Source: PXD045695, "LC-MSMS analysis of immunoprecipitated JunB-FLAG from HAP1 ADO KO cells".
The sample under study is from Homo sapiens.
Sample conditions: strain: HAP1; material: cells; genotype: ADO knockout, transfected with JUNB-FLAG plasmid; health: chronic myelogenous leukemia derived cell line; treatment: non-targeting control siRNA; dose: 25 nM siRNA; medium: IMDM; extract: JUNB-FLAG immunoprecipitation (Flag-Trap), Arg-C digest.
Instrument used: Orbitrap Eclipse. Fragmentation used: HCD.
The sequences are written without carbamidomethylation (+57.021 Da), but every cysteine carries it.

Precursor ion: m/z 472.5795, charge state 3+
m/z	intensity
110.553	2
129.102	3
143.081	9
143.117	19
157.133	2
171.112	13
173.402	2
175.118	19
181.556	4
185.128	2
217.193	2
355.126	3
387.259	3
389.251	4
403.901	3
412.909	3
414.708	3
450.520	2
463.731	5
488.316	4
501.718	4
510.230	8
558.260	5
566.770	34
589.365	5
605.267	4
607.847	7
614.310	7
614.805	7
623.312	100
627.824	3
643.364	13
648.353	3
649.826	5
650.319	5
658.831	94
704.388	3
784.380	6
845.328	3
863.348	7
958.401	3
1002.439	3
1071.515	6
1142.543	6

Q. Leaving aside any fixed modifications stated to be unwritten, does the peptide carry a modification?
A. Negative.

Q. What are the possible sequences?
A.
#1 VAILREEGSNGDR - high

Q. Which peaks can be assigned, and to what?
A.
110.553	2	unknown
129.102	3	unknown
143.081	9	unknown
143.117	19	a2
157.133	2	internal-AI-CO
171.112	13	b2
173.402	2	unknown
175.118	19	y1
181.556	4	unknown
185.128	2	internal-AI
217.193	2	unknown
355.126	3	unknown
387.259	3	unknown
389.251	4	unknown
403.901	3	unknown
412.909	3	unknown
414.708	3	unknown
450.520	2	unknown
463.731	5	unknown
488.316	4	unknown
501.718	4	y9-NH3 2+
510.230	8	y9 2+
558.260	5	y10-NH3 2+
566.770	34	y10 2+
589.365	5	unknown
605.267	4	y6
607.847	7	unknown
614.310	7	y11-H2O 2+
614.805	7	y11-NH3 2+
623.312	100	y11 2+
627.824	3	unknown
643.364	13	unknown
648.353	3	unknown
649.826	5	y12-H2O 2+
650.319	5	y12-NH3 2+
658.831	94	y12 2+
704.388	3	unknown
784.380	6	unknown
845.328	3	y8-H2O
863.348	7	y8
958.401	3	unknown
1002.439	3	unknown
1071.515	6	unknown
1142.543	6	unknown